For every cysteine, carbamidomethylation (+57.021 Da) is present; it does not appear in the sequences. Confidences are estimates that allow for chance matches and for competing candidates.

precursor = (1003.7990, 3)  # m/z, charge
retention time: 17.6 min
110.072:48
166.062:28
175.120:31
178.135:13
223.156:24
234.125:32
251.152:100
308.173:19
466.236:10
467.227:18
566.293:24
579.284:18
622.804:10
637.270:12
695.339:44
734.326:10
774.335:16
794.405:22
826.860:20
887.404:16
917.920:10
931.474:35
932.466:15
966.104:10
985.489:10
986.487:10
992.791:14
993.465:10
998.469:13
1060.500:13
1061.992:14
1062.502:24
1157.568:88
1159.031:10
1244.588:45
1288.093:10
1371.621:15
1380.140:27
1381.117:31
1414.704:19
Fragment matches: b2 (251.152) | y9 (1157.568) | H immonium (110.072) | y10 (1244.588) | y5 (695.339) | y7 (931.474) | y1 (175.120) | y24²⁺ (1380.140) | y4 (566.293) | a2 (223.156) | y18²⁺+i (1062.502) | y6 (794.405) | b15²⁺ (826.860) | b3 (308.173) | y12 (1414.704) | y3 (467.227) | y9²⁺ (579.284) | b8 (887.404) | y24-NH3²⁺ (1371.621) | y18²⁺ (1061.992) | y8 (1060.500) | y7²⁺ (466.236) | y17²⁺ (993.465) | y25³⁺ (966.104) | y10²⁺ (622.804) | y20²⁺ (1159.031) | b13²⁺ (734.326) | b17-H2O²⁺ (917.920)
Possible identities:
- LHGQEQGHHGQEEQGLSPEHVEVYER (almost certain)
Mods: none | Chemical formula: C127H189N41O45 | Calculated mass: 3008.3761 Da | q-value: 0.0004 | Protein match: Protamine-2 (PRM2, P04554) | Organism: Homo sapiens | Cleavage: one end was not made by the enzyme

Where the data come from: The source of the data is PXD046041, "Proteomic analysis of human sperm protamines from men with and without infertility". The sample derives from Homo sapiens. Conditions of this sample: material: sperm; extract: acid-extracted protamines, gel bands of protamine 1 and 2. Digestion was done with trypsin. The data come from Orbitrap Fusion Lumos.